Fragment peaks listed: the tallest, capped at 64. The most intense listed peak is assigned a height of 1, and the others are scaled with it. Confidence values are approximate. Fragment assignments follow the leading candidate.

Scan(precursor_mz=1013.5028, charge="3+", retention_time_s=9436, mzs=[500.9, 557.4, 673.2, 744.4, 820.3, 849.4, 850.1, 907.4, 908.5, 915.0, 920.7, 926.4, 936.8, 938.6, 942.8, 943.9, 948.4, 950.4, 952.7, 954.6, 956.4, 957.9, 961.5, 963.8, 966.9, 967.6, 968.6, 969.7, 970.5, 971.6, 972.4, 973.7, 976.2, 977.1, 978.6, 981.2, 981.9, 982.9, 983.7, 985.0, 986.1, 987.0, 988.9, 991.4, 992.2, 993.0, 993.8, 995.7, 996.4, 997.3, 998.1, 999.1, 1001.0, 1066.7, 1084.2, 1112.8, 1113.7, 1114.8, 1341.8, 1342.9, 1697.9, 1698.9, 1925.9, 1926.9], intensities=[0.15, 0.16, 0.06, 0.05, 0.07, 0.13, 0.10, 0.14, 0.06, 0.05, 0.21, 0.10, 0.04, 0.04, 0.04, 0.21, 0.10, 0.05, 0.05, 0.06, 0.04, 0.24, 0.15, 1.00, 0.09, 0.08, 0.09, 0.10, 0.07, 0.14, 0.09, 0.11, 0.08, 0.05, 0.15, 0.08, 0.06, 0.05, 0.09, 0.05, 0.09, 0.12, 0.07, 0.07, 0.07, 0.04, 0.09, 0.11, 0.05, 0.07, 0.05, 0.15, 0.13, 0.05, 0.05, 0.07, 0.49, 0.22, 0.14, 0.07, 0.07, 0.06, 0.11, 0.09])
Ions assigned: [(673.2, "y5"), (820.3, "y6"), (907.4, "y7"), (1697.9, "y14"), (849.4, "y14²⁺"), (1925.9, "y16"), (963.8, "y16²⁺"), (1084.2, "y19²⁺"), (744.4, "b6"), (500.9, "b9²⁺"), (1113.7, "b10"), (557.4, "b10²⁺"), (1341.8, "b12"), (1066.7, "b19²⁺"), (954.6, "y16-H2O²⁺"), (1001.0, "b18-H2O²⁺"), (908.5, "y7 iso1"), (1114.8, "b10 iso1"), (1342.9, "b12 iso1"), (1698.9, "y14 iso1"), (1926.9, "y16 iso1")]
Top hit: [TMT6plex]-AVSTGVQAGIPMPC[Carbamidomethyl]FTTALSFYDGYR
Confidence: high
Chemical formula: C134[13C]4H209N32[15N]O40S2
Theoretical neutral mass: 3037.4881 Da
Error: -0.5 ppm
Matched intensity: 47%
Bond coverage: 8 of 25
Residues the ladder does not order: A1-V6, A8-G9, P11-M12, P13-L19, Y22-R26

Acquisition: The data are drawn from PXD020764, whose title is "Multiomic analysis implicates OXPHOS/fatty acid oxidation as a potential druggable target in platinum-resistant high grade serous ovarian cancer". The analysed material came from Homo sapiens. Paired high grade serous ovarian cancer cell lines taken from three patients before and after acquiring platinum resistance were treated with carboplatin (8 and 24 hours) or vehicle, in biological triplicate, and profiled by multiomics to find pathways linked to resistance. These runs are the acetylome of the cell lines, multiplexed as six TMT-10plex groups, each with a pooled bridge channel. Recorded for this sample: material: cells; health: high grade serous ovarian cancer; extract: acetyl-lysine peptide enrichment (acetylome); multiplexed conditions: cell line pairs (platinum-sensitive and resistant), carboplatin 8 h, 24 h or vehicle, plus bridge channel. The digest was prepared with trypsin. Tandem mass spectra were obtained on Orbitrap Fusion by means of CID fragmentation. MS2 resolution: low (0.5 m/z tolerance).